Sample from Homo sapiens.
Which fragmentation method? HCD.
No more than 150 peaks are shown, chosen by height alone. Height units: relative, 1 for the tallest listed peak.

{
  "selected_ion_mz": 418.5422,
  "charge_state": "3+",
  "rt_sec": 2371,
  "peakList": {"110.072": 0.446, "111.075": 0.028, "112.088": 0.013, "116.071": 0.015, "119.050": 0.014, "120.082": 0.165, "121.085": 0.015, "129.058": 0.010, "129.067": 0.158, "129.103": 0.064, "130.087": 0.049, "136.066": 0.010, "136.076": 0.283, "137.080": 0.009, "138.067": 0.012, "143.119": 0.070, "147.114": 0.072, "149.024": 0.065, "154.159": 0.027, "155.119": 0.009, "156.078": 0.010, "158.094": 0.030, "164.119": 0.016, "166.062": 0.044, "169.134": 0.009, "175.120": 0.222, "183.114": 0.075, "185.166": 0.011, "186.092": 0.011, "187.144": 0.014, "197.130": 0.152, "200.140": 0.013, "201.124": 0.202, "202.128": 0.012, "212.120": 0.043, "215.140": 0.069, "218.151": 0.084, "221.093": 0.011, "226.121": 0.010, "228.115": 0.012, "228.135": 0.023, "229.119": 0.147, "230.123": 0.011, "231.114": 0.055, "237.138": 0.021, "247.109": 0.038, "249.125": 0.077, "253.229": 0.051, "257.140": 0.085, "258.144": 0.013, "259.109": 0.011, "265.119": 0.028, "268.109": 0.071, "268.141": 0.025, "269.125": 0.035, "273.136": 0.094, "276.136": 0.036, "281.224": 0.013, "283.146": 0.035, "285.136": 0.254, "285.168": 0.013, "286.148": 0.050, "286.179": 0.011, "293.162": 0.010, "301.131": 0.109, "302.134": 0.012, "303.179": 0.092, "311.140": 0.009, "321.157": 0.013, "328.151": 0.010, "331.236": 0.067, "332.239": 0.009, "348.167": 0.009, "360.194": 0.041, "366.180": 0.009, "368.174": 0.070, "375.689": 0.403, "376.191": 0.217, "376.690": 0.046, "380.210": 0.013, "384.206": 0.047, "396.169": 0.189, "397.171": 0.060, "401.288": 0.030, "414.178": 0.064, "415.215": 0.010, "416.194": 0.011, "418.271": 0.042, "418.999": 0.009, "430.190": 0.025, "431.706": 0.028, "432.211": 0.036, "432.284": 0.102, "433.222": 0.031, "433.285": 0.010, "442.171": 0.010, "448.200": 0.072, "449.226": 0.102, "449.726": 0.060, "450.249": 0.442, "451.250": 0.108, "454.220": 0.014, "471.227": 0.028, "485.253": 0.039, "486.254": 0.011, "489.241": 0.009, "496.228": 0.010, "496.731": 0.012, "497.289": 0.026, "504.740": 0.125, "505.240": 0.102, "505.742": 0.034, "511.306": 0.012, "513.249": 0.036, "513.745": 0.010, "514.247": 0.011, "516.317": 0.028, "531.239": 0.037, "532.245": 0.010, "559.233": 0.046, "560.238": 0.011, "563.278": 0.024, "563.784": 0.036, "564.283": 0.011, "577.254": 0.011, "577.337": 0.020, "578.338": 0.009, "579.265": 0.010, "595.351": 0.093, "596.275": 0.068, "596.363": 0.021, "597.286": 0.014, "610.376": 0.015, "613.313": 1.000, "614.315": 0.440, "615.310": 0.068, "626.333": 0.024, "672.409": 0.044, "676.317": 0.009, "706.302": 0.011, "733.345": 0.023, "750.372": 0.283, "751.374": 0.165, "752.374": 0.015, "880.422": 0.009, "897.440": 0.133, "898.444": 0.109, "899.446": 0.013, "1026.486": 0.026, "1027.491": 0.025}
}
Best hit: GAVEFHYFQR [99%]
Chemical formula: C59H80N16O15 | Calculated monoisotopic mass: 1252.5989 Da | Matched intensity: 70% | Bonds covered: 8 of 9 | Protein: tRNA:m(4)X modification enzyme TRM13 homolog (TRMT13, Q9NUP7) | Protein positions: 357-366 | Measured neutral mass: 1252.605 Da | Residues the ladder does not order: G1-A2
Identified fragments:
| m/z | ion |
|---|---|
| 110.072 | Imm-H |
| 111.075 | Imm-H M+1 |
| 112.088 | Imm-R-NH3 |
| 120.082 | Imm-F |
| 121.085 | Imm-F M+1 |
| 129.067 | b2 |
| 136.076 | Imm-Y |
| 137.080 | Imm-Y M+1 |
| 158.094 | y1-NH3 |
| 175.120 | y1 |
| 200.140 | a3 |
| 201.124 | internal VE-CO |
| 202.128 | internal VE-CO M+1 |
| 228.135 | b3 |
| 229.119 | internal VE |
| 230.123 | internal VE M+1 |
| 257.140 | internal FH-CO |
| 258.144 | internal FH-CO M+1 |
| 273.136 | internal HY-CO |
| 276.136 | internal FQ |
| 283.146 | internal YF-CO |
| 285.136 | internal FH |
| 285.168 | y2-H2O |
| 301.131 | internal HY |
| 302.134 | internal HY M+1 |
| 303.179 | y2 |
| 311.140 | internal YF |
| 321.157 | b6++ |
| 375.689 | y5++ |
| 376.191 | internal VEF |
| 396.169 | internal EFH-H2O |
| 397.171 | internal EFH-H2O M+1 |
| 414.178 | internal EFH |
| 433.222 | y3-NH3 |
| 448.200 | internal FHY |
| 449.226 | y6++ |
| 449.726 | y6++ M+1 |
| 450.249 | y3 |
| 451.250 | y3 M+1 |
| 504.740 | y7-H2O++ |
| 505.240 | y7-H2O++ M+1 |
| 505.742 | y7-H2O++ M+2 |
| 513.249 | internal VEFH |
| 514.247 | internal VEFH M+1 |
| 563.278 | y8++ |
| 613.313 | y4 |
| 614.315 | y4 M+1 |
| 733.345 | y5-NH3 |
| 750.372 | y5 |
| 751.374 | y5 M+1 |
| 752.374 | y5 M+2 |
| 880.422 | y6-NH3 |
| 897.440 | y6 |
| 898.444 | y6 M+1 |
| 899.446 | y6 M+2 |
| 1026.486 | y7 |
| 1027.491 | y7 M+1 |